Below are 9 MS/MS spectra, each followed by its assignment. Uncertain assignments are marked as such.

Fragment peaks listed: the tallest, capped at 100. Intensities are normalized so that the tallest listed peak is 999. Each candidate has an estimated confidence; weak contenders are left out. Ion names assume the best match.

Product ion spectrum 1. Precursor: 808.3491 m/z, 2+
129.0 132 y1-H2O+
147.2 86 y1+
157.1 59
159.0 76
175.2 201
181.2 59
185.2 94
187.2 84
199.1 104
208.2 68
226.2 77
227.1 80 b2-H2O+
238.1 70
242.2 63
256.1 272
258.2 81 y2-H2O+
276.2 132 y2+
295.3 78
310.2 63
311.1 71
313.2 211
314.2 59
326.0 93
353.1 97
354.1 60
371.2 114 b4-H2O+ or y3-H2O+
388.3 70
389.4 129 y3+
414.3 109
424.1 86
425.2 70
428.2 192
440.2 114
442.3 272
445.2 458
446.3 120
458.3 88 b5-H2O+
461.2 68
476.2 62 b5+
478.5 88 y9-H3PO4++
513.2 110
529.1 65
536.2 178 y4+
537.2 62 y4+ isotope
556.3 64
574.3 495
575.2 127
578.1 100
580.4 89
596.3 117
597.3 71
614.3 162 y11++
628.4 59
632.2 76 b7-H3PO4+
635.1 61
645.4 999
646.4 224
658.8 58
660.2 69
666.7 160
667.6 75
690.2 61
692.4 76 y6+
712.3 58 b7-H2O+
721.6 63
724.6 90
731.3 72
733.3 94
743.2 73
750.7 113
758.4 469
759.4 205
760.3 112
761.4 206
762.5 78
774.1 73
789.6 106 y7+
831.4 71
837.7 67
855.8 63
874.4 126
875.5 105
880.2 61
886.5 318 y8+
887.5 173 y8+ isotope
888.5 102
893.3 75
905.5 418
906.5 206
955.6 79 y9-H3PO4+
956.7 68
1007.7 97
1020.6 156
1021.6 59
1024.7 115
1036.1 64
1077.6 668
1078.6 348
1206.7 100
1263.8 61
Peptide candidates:
  EDSGSSS[+79.9663]PPGVFLEK, 60%
  EDSGSS[+79.9663]SPPGVFLEK, 15%
  EDS[+79.9663]GSSSPPGVFLEK, 5%
  EDSGS[+79.9663]SSPPGVFLEK, 5%

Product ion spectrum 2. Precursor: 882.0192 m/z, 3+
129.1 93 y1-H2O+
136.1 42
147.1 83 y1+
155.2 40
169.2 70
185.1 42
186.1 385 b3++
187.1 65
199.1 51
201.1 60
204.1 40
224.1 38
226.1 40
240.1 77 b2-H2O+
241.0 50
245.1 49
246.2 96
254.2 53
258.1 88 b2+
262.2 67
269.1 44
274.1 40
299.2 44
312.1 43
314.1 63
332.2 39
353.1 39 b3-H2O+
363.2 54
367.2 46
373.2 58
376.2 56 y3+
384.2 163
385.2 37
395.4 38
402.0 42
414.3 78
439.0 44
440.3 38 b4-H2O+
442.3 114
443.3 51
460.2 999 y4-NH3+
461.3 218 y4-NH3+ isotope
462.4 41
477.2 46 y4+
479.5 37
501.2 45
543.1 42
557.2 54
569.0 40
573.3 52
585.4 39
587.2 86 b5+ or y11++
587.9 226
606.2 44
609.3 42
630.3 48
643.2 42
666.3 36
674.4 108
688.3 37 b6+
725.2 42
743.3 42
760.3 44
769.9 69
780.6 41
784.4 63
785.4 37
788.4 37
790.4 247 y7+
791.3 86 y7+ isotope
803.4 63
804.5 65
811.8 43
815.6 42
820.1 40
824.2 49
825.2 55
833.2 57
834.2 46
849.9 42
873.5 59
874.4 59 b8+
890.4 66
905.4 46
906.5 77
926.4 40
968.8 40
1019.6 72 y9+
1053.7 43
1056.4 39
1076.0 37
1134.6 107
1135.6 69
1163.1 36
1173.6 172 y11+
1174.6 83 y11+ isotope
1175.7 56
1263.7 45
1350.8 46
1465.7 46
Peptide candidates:
  EQLSETEGS[+79.9663]GEDEPGNDPSETTQK, 55%
  EQLS[+79.9663]ETEGSGEDEPGNDPSETTQK, 35%
  EQLSET[+79.9663]EGSGEDEPGNDPSETTQK, 5%

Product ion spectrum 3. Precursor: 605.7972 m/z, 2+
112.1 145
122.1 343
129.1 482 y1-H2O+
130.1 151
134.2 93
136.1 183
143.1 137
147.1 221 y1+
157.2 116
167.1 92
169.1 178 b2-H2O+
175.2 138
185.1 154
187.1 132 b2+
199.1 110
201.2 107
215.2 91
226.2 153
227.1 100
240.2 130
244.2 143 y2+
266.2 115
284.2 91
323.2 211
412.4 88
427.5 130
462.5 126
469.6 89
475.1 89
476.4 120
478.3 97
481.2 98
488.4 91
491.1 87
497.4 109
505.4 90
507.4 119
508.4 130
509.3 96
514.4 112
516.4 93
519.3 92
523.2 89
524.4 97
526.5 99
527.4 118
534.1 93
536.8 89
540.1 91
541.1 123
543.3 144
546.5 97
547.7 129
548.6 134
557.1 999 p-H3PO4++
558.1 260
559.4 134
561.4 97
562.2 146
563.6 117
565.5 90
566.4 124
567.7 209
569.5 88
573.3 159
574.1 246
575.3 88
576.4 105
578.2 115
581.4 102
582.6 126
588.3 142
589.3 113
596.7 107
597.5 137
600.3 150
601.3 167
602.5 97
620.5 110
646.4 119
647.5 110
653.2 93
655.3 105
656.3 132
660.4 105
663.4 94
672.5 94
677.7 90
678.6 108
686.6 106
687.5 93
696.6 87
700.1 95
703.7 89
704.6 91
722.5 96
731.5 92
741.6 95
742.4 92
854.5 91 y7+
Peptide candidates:
  DALGS[+79.9663]LMAKPK, 99%
Formula: C49H88N13O18PS
Order not shown by the fragments: D1-A2, L3-G4, S5-K9

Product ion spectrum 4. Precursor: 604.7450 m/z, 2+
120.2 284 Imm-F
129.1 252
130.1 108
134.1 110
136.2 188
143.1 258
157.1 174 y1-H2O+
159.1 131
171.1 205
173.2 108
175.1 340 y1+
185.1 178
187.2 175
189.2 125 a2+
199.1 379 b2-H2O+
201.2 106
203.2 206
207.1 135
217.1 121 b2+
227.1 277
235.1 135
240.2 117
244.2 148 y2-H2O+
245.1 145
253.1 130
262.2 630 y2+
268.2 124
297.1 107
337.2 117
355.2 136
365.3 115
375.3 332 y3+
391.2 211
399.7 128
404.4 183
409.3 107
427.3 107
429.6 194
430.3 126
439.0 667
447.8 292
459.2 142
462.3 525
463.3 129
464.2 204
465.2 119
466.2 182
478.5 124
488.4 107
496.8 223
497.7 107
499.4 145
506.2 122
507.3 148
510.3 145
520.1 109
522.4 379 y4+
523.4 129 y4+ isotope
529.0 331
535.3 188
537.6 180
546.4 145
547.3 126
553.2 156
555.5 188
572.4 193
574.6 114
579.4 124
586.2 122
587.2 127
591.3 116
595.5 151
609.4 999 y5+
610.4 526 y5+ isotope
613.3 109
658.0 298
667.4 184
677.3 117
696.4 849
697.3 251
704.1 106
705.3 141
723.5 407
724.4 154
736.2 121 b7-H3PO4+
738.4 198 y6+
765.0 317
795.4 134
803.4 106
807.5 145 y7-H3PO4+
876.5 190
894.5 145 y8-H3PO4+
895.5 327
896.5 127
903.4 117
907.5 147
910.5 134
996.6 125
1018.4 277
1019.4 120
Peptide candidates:
  ESSS[+79.9663]ESFISR, 85%
  ESS[+79.9663]SESFISR, 10%
Formula: C46H74N13O23P
Order not shown by the fragments: E1-S2, S3-S4

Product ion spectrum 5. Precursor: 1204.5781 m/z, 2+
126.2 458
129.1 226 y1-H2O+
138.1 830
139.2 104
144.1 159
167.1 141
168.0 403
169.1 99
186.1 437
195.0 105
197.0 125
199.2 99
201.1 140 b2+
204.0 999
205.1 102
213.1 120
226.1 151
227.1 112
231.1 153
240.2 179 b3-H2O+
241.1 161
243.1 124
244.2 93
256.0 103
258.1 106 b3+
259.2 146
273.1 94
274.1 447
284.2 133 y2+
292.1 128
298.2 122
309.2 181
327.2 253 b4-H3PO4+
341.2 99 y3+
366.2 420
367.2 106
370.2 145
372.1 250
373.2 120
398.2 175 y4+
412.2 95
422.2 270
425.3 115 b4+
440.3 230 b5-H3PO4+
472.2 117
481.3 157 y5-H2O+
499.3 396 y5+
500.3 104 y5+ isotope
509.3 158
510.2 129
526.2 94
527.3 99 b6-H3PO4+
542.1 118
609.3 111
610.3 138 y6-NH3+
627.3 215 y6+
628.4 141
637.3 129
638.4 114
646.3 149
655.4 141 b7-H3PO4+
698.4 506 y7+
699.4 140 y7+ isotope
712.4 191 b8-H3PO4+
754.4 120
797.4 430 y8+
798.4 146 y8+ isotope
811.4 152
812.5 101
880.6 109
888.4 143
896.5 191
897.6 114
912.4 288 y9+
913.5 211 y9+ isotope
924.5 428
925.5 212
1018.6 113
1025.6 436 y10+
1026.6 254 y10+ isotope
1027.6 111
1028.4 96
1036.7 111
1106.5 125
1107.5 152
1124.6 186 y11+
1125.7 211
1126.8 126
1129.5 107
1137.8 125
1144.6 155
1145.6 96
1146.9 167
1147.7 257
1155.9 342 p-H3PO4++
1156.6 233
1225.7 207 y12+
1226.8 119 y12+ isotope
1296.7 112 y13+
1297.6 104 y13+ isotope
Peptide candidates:
  SLGS[+79.9663]LSQGSTNATVLDVAQTGGHK, 60%
  SLGSLS[+79.9663]QGSTNATVLDVAQTGGHK, 15%
  SLGSLSQGS[+79.9663]TNATVLDVAQTGGHK, 15%

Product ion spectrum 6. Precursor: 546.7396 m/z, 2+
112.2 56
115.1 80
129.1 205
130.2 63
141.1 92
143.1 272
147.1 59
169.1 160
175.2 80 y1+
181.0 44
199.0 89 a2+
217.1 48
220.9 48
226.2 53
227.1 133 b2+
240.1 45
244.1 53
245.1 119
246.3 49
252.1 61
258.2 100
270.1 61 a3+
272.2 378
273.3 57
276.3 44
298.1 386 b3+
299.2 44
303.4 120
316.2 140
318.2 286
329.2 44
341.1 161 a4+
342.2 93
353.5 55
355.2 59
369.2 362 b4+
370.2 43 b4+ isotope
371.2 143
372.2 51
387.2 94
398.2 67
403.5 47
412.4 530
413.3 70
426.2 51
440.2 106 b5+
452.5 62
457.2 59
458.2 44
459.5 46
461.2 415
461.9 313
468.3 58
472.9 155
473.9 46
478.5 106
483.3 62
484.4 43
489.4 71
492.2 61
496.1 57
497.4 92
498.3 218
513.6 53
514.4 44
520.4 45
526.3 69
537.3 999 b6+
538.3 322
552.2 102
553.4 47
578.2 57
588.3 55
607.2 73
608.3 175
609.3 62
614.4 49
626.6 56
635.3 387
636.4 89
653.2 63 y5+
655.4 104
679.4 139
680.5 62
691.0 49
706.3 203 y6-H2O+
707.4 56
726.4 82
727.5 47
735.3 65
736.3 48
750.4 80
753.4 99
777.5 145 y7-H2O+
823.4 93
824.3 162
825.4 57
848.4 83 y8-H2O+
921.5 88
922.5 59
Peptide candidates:
  EPAAAPDS[+79.9663]VR, 50%

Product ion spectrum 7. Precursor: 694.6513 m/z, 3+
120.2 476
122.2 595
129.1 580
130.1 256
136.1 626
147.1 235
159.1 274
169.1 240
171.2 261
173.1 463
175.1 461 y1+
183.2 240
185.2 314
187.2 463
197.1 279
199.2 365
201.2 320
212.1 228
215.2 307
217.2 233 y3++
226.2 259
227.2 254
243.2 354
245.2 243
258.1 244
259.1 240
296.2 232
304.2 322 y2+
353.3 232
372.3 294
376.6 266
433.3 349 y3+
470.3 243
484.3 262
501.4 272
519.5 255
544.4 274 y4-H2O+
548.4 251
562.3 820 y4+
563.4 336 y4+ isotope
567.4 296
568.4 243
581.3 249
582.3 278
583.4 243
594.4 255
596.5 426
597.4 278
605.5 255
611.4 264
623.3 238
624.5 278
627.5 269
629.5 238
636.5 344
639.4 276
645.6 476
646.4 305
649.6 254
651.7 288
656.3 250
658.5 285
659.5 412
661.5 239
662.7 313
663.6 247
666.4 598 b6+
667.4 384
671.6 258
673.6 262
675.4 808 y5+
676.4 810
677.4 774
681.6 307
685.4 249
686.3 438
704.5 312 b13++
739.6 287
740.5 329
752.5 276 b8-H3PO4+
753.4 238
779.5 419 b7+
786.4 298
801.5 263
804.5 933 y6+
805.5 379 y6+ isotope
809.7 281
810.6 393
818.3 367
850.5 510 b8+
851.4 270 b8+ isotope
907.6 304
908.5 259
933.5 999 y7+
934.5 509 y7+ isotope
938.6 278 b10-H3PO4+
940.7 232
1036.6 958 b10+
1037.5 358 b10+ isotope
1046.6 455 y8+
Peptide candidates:
  LRGS[+79.9663]GDLAGELEELEEER, 99%
Formula: C82H137N24O37P
Order not shown by the fragments: L1-D6, G9-E10

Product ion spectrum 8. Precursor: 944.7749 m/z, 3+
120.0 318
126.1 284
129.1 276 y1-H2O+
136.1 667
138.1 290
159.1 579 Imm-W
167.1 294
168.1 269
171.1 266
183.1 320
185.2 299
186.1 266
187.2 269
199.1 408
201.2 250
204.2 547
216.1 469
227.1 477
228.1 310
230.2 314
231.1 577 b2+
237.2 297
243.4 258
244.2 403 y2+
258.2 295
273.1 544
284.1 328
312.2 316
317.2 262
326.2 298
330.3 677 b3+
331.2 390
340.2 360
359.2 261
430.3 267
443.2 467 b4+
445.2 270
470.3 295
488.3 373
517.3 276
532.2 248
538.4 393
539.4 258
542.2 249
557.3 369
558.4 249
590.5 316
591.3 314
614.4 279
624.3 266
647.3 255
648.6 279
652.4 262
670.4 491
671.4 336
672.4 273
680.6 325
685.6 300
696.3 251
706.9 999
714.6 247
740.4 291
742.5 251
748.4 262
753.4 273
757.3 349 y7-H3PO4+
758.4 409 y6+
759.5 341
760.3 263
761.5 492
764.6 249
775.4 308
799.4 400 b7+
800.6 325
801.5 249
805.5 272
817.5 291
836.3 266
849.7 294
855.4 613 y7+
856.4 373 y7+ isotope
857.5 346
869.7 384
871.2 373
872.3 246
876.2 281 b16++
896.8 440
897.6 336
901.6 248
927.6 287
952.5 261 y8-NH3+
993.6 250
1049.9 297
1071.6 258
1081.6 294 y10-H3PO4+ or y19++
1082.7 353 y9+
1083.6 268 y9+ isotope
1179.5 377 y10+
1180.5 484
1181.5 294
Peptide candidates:
  TEVLLDQPEIWGSGQPINPS[+79.9663]MESPK, 95%
Formula: C121H191N30O44PS
Order not shown by the fragments: T1-E2, L5-Q7, P8-Q15, I17-N18, S20-S23, P24-K25

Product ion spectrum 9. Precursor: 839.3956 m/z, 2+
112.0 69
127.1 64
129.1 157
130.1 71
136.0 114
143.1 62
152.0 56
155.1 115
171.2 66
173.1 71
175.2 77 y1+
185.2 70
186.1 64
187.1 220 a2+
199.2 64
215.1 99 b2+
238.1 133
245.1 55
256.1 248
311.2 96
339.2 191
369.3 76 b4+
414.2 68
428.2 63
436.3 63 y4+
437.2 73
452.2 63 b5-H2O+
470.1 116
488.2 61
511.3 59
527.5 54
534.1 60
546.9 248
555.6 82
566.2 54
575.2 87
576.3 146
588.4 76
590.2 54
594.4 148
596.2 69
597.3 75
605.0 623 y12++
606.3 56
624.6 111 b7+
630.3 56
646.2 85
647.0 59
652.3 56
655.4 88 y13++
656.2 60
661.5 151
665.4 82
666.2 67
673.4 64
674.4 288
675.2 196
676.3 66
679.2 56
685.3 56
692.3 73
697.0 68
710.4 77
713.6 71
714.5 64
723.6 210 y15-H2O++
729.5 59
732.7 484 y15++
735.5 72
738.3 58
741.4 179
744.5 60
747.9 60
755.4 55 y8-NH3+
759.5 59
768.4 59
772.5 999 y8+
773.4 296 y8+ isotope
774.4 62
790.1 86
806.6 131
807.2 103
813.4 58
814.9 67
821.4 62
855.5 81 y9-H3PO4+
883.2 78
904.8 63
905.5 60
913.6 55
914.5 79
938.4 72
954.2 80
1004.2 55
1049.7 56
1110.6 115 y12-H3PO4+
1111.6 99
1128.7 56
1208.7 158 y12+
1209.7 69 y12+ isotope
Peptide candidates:
  TLPGTPGTT[+79.9663]PPAASSSR, 90%
  TLPGTPGT[+79.9663]TPPAASSSR, 5%
Formula: C67H113N20O28P
Order not shown by the fragments: T1-L2, P3-G4, P6-G7, T8-T9, P10-A13

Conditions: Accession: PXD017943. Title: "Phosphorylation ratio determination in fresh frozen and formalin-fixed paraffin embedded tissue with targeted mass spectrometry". Species sampled: Homo sapiens. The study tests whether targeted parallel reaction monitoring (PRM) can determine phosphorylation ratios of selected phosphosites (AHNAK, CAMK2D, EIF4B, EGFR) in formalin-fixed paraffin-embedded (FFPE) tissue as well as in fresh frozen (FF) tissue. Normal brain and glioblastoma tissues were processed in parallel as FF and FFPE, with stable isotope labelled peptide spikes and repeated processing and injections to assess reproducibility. For these measurements the instrument was Orbitrap Fusion Lumos. MS2 resolution: low (0.5 m/z tolerance).